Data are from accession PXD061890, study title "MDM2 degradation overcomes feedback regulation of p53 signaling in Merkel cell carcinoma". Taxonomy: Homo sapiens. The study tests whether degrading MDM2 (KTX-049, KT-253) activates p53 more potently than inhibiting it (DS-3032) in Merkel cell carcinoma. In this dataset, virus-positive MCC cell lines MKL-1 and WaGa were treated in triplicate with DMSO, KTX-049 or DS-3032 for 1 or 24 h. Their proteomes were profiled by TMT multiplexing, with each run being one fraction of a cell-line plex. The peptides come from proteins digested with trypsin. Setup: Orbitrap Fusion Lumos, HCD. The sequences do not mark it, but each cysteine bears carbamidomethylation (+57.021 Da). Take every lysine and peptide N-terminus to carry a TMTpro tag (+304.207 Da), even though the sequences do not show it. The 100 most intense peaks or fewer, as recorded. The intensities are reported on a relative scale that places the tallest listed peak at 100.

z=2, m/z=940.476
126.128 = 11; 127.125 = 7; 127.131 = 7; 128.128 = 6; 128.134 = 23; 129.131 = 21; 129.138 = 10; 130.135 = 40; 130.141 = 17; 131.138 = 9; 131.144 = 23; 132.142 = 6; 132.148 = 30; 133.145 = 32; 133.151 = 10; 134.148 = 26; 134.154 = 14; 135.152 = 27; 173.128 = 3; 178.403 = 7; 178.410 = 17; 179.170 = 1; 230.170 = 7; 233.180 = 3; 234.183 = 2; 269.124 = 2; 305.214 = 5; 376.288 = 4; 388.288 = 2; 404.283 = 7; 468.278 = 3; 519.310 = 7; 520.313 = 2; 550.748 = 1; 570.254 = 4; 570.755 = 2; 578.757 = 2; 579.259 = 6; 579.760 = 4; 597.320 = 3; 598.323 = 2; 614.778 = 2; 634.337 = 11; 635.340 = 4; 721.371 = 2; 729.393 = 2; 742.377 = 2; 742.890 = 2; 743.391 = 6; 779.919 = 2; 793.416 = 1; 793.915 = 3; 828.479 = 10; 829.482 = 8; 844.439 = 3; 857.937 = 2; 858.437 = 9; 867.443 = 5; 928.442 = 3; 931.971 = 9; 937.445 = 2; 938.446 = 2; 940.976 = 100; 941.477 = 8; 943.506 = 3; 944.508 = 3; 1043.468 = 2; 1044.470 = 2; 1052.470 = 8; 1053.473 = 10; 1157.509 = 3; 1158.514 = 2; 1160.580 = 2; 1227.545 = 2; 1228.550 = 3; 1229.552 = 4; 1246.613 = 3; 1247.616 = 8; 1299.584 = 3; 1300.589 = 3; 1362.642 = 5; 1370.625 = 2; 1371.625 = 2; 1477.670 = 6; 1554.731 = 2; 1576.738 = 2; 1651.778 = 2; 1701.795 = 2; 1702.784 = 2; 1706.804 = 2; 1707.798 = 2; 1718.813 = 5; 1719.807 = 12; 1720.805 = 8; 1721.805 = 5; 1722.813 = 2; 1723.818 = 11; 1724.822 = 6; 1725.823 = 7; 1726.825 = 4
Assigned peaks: reporter 130.135; reporter 133.145; reporter 132.148; reporter 135.152; reporter 134.148; reporter 128.134; reporter 131.144; reporter 129.131; reporter 130.141; reporter 134.154; reporter 126.128; b(3) 634.337; b(7) isotope 1053.473; y(4) 828.479; reporter 129.138; reporter 133.151; reporter 131.138; p-NH3++ 931.971; b(7) 1052.470; y(4) isotope 829.482; b(1) 404.283; b(2) 519.310; reporter 127.131; reporter 127.125; reporter 132.142; reporter 128.128; whole tag 305.214; b(3) isotope 635.340; a(1) 376.288; y(8) 1246.613; y(5) isotope 944.508; y(5) 943.506; b(6) isotope 938.446; b(6) 937.445; b(2) isotope 520.313; b(4) 721.371; b(8)++ 742.890; b(10)++ 857.937; b(9)++ 793.416
Top hit: VDDSSEDKTEF [0.99]
Calculated mass: 1878.9344 Da | Intensity explained: 56% | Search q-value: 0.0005 | Source protein: Alanine--tRNA ligase, cytoplasmic (AARS1, P49588) | Protein positions: 551-561 | Observed mass: 1878.937 Da | Peptide ends: one end was not made by the enzyme | Order taken from the database: S5-E6